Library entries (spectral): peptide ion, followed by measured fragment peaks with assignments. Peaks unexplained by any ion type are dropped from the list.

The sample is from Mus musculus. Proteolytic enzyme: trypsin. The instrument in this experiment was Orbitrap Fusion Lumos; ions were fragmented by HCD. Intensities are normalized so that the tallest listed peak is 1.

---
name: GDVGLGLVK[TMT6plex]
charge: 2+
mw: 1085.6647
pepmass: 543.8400
mz_array: [143.118,157.097,171.113,173.056,228.134,230.170,254.114,272.124,301.151,311.135,327.203,329.146,376.276,414.235,442.230,475.344,481.241,588.428,645.449,758.533,815.554]
intensity_array: [0.114,0.023,0.076,0.026,0.090,0.145,0.024,0.061,0.049,0.029,0.021,0.109,0.602,0.042,0.024,0.672,0.024,0.205,1.000,0.106,0.187]
annotation: ["internal GL-CO","internal VG","internal GL","b2","internal GLG","intact tag","b3-H2O","b3","a4","b4-H2O","internal VGLG","b4","y1","a5","b5","y2","b6-H2O","y3","y4","y5","y6"]
Certainty: 99%

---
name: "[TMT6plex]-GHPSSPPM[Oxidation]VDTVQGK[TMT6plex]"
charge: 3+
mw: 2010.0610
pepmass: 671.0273
mz_array: [230.170,287.191,339.182,342.148,376.275,387.708,396.255,396.714,424.250,433.297,445.240,518.758,544.329,556.243,561.355,590.325,608.335,625.805,626.858,643.397,658.858,660.424,667.325,667.372,677.356,695.367,761.471,876.498,975.567,1155.656]
intensity_array: [0.223,0.139,0.500,0.153,0.191,0.286,0.274,0.098,1.000,0.766,0.118,0.290,0.265,0.165,0.947,0.217,0.205,0.122,0.258,0.273,0.124,0.333,0.124,0.375,0.537,0.637,0.379,0.391,0.208,0.213]
annotation: ["intact tag","b1","b5-H2O²⁺","internal PPM[Oxidation]","y1","b6-H2O²⁺","a2","b6²⁺","b2","y2","b7²⁺","b8²⁺","y3-NH3","internal PPM[Oxidation]VD","y3","b4-H2O","b4","b10²⁺","y10-CH4SO²⁺","y4-NH3","y10²⁺","y4","b11-H2O²⁺","a5","b5-H2O","b5","y5","y6","y7","y9-CH4SO"]
Certainty: 99%

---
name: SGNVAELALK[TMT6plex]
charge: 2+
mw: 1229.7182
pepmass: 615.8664
mz_array: [145.061,201.087,230.170,231.109,259.104,314.171,330.178,358.172,376.276,412.183,429.209,489.360,560.397,673.481,784.514,802.524,873.560]
intensity_array: [0.095,0.052,0.367,0.048,0.372,0.057,0.093,0.091,1.000,0.057,0.053,0.564,0.657,0.453,0.082,0.382,0.509]
annotation: ["b2","internal AE","intact tag","a3","b3","internal AEL","a4","b4","y1","b5-NH3","b5","y2","y3","y4","y5-H2O","y5","y6"]
Certainty: 99%